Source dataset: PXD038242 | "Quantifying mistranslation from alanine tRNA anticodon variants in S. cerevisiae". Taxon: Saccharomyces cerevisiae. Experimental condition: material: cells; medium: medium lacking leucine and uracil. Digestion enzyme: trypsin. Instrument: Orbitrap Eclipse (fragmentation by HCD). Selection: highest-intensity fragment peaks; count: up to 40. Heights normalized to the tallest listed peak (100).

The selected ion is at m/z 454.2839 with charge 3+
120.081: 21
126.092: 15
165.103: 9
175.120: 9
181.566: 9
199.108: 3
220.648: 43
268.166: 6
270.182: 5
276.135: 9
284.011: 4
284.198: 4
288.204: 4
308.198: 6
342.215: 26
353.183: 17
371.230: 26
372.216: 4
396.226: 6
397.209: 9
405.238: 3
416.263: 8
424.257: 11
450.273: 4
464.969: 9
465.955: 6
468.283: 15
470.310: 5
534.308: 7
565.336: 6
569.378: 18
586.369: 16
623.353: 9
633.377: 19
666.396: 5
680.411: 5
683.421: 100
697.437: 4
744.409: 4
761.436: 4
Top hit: VK(+42.01)TPPLPK(+42.01)QIR
Probability correct: 75%
Also possible: (+42.01)-VKTPPLPK(+42.01)QIR [10%]
Neutral mass: 1359.830 Da
Assigned peaks, assuming the first:
  175.120 y1
  288.204 y2
  416.263 y3
  586.369 y4
  683.421 y5
  342.215 y5^2
  270.182 b2
  371.230 b3
  468.283 b4
  565.336 b5
  666.396 y5-NH3
  450.273 b4-H2O
  199.108 int(TP)
  268.166 int(PK(+42.01))
  308.198 int(PPL)
  396.226 int(PK(+42.01)Q)
  126.092 immonium K(ac)-NH3